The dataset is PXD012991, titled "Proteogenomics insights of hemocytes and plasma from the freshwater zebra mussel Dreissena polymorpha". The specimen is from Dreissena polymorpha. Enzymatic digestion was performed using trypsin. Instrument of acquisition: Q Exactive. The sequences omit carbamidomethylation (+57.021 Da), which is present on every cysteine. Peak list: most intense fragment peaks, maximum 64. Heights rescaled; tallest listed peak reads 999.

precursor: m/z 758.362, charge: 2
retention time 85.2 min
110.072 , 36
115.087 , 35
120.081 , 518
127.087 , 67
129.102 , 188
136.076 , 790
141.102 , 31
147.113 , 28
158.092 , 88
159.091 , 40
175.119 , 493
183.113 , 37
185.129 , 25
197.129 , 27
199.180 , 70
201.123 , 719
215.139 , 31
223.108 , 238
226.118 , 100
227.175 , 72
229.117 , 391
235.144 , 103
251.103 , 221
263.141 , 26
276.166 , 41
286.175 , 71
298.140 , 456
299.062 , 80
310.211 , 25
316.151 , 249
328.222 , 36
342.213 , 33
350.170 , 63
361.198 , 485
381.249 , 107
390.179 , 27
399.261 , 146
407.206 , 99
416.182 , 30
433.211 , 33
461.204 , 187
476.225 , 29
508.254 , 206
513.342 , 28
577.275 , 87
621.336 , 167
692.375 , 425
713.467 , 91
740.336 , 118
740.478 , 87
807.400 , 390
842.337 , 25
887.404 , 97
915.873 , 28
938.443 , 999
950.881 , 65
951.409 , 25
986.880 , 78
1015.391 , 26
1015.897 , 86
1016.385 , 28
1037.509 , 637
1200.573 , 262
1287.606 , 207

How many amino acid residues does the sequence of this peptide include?
13 residues long.

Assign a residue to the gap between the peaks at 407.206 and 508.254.
Peak-to-peak difference 101.048; matches threonine (T), residue mass 101.048.

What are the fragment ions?
175.12 y(1) +R; 276.17 y(2) +T; 407.21 y(3) +M; 508.25 y(4) +T; 621.34 y(5) +I; 692.38 y(6) +A; 807.40 y(7) +D; 938.44 y(8) +M; 1037.51 y(9) +V; 1200.57 y(10) +Y; 1287.61 y(11) +S; 229.12 b(2) +DL; 316.15 b(3) +S; 158.09 y(1)-NH3; 390.18 y(3)-NH3; 298.14 b(3)-H2O; 461.20 b(4)-H2O; 201.12 a(2); 185.13 int(AI); 197.13 int(IT-H2O); 215.14 int(IT); 223.11 int(SY-CO); 235.14 int(YV-CO); 251.10 int(SY); 263.14 int(YV); 286.18 int(AIT); 350.17 int(SYV); 136.08 Y immonium

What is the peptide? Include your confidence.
{"DLSYVMDAITMTR": 0.99}

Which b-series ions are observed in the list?
b2 and b3.

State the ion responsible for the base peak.
The signal at m/z 938.443 corresponds to y(8), namely the last 8 residues (MDAITMTR), charge 1+.

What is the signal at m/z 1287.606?
m/z 1287.606, ion y(11), the last 11 residues (SYVMDAITMTR), charge 1+.

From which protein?
Uroporphyrinogen decarboxylase (DPMN_083574, A0A9D4BB84), residues 164 to 176.